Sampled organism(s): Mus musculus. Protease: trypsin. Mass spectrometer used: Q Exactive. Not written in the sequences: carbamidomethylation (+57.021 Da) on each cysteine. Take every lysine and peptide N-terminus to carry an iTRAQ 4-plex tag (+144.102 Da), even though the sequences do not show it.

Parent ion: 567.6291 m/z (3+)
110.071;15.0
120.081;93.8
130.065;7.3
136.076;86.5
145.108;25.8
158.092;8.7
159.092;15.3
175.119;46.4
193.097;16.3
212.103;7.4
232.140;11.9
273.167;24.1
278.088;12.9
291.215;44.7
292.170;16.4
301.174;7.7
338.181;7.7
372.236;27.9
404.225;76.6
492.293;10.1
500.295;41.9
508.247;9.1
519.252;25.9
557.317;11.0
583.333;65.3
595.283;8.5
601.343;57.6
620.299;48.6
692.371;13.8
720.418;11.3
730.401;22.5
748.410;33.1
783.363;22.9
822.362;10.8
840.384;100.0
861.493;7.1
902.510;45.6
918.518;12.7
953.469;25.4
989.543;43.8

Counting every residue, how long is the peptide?
Length: 14 residues.

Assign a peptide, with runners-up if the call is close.
* QVQTFLGYTDTGAR | 99%

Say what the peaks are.
120.081: immonium F
136.076: immonium Y
145.108: whole tag
158.092: y1-NH3
175.119: y1
273.167: b1
372.236: b2
404.225: y4
500.295: b3
519.252: y5
583.333: b4-H2O
601.343: b4
620.299: y6
720.418: a5
730.401: b5-H2O
748.410: b5
783.363: y7
840.384: y8
861.493: b6
918.518: b7
953.469: y9